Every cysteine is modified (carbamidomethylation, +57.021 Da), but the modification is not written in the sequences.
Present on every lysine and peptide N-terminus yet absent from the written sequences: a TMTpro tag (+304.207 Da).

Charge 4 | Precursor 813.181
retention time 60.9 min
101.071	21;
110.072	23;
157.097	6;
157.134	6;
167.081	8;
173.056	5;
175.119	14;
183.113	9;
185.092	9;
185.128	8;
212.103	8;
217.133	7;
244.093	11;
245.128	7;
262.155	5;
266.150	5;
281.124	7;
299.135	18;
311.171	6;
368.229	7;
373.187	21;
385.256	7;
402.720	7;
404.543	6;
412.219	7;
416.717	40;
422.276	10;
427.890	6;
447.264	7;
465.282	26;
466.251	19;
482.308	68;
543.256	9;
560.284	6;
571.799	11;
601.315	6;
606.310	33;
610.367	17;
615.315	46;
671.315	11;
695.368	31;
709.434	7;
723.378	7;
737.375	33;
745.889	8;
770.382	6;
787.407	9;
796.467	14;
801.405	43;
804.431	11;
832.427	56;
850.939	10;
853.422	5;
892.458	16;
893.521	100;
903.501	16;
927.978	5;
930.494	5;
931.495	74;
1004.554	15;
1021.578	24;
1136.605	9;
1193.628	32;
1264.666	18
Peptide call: FGGEHVPNSPFQVTALAGDQPSVQPPLR, very high, 99%
Modifications: only the fixed ones
Elemental formula: C140[13C]7H226N38[15N]2O43
Bonds covered: 19 of 27
Protein's organism: Homo sapiens
Observed mass: 3248.695 Da
Residues the ladder does not order: F1-E4, P7-N8, P10-F11, T14-L16, P26-L27
What each peak is:
ion	m/z
y1 +R	175.119
y3 +PL	385.256
y4 +P	482.308
y5 +Q	610.367
y6 +V	709.434
y7 +S	796.467
y8 +P	893.521
y8 2+	447.264
y9 +Q	1021.578
y10 +D	1136.605
y11 +G	1193.628
y12 +A	1264.666
b4	695.368
b5 +H	832.427
b5 2+	416.717
b6 +V	931.495
b6 2+	466.251
b8 2+ +PN	571.799
b9 2+ +S	615.315
b11 2+ +PF	737.375
b12 2+ +Q	801.405
b13 2+ +V	850.939
y3-NH3	368.229
y4-NH3	465.282
y9-NH3	1004.554
b9-H2O 2+	606.310
b14-H2O 2+	892.458
b15-H2O 2+	927.978
a5	804.431
a6	903.501
int(SP-CO)	157.097
int(AL-CO)	157.134
int(SP-H2O)	167.081
int(GD)	173.056
int(SP)	185.092
int(AL)	185.128
int(PN)	212.103
int(PF-CO)	217.133
int(DQ)	244.093
int(PF)	245.128
int(PNS-H2O)	281.124
int(PNS)	299.135
int(VPN)	311.171
int(PFQ)	373.187
int(QPSV)	412.219
int(PNSPF)	543.256
int(PNSPFQ)	671.315
Q immonium	101.071
H immonium	110.072

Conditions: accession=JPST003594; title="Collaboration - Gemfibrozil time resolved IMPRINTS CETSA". organism=Homo sapiens. Conditions of this sample: strain: PC3; fraction: 12. Digestion: trypsin. Measured on Q Exactive (HCD).